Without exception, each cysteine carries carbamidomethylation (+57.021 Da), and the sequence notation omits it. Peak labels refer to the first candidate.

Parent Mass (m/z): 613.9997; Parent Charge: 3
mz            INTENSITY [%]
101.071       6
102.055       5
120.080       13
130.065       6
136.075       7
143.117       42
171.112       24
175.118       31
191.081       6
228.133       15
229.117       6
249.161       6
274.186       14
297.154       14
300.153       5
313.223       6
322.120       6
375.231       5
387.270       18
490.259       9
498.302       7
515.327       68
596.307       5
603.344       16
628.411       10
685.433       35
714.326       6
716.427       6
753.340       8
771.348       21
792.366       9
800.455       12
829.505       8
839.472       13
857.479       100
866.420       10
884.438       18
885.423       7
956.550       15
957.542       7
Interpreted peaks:
* 175.12 = y1 +R
* 274.19 = y2 +V
* 387.27 = y3 +L
* 515.33 = y4 +Q
* 628.41 = y5 +I
* 685.43 = y6 +G
* 800.46 = y7 +D
* 857.48 = y8 +G
* 956.55 = y9 +V
* 171.11 = b2 +GL
* 228.13 = b3 +G
* 771.35 = b8
* 884.44 = b9 +L
* 498.30 = y4-NH3
* 839.47 = y8-H2O
* 753.34 = b8-H2O
* 866.42 = b9-H2O
* 143.12 = a2
* 229.12 = internal-DL
* 300.15 = internal-GLE
* 101.07 = Q immonium
* 102.06 = E immonium
First choice: GLGLEADDLVGDGIQLVR 0.99
Explained intensity: 77%
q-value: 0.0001
Precursor neutral mass: 1838.977 Da
Stretches of unproven order: G1-L2, L4-D8
Likely also present: TYM[Oxidation]PEM[Oxidation]VELLIDSIR/3 at m/z 614.64, with y3 375.23, y4 490.26, y5 603.34, y6 716.43, y7 829.51

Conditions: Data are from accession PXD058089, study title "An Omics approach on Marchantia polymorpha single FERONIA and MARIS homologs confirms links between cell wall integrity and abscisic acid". The sample originates from Marchantia polymorpha. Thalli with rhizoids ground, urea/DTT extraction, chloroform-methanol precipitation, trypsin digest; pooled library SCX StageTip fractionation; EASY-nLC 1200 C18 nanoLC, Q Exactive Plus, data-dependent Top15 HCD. Sample conditions: run type: fraction series; material: thallus with rhizoids; pooled conditions: Tak-1, Tak-2, Mpfer-1, Mpmri-1; extract: strong cation exchange fractionation; fraction: SCX fraction 7. Proteins were proteolysed with trypsin. Fragmentation: HCD; instrument: Q Exactive Plus.